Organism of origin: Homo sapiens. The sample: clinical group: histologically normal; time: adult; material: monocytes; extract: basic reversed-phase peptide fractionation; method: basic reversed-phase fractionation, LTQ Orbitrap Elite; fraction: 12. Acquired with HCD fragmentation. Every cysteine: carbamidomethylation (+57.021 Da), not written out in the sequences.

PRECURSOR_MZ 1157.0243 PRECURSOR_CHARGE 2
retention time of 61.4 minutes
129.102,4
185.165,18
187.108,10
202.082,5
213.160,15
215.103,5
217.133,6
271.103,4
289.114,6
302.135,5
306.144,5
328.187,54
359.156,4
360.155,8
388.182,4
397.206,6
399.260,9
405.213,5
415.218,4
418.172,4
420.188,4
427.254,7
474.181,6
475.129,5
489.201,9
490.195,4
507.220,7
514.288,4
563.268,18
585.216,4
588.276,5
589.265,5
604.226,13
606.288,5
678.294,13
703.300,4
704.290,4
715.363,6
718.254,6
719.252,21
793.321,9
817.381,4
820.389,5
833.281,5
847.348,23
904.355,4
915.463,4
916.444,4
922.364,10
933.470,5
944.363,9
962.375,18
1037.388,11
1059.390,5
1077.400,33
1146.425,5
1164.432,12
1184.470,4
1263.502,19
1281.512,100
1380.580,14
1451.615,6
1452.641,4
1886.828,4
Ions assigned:
| m/z | ion |
|---|---|
| 563.268 | y5 |
| 678.294 | y6 |
| 793.321 | y7 |
| 922.364 | y8 |
| 1037.388 | y9 |
| 1184.470 | y10 |
| 1281.512 | y11 |
| 1380.580 | y12 |
| 1451.615 | y13 |
| 213.160 | b2 |
| 328.187 | b3 |
| 427.254 | b4 |
| 514.288 | b5 |
| 715.363 | b7 |
| 933.470 | b9 |
| 187.108 | y2-H2O |
| 302.135 | y3-H2O |
| 904.355 | y8-H2O |
| 1263.502 | y11-H2O |
| 915.463 | b9-H2O |
| 916.444 | b9-NH3 |
| 185.165 | a2 |
| 399.260 | a4 |
| 202.082 | internal SN |
| 215.103 | internal DV |
| 271.103 | internal SNS-H2O |
| 289.114 | internal SNS |
| 306.144 | internal SFA |
| 359.156 | internal DDK |
| 360.155 | internal PFD |
| 388.182 | internal VSNS |
| 405.213 | internal SFAV |
| 415.218 | internal LDVS |
| 420.188 | internal NSFA |
| 474.181 | internal DDKD |
| 475.129 | internal DEDD |
| 489.201 | internal PFDE |
| 604.226 | internal PFDED |
| 719.252 | internal PFDEDD |
Call: VLDVSNSFAVPFDEDDKDDSV
Confidence: 0.99
Formula: C100H149N23O40
Theoretical neutral mass: 2312.0332 Da
Precursor mass error: +0.4 ppm
Explained intensity: 71%
Protein's organism: Homo sapiens
Order not shown by the fragments: V1-L2, N6-S7, K17-V21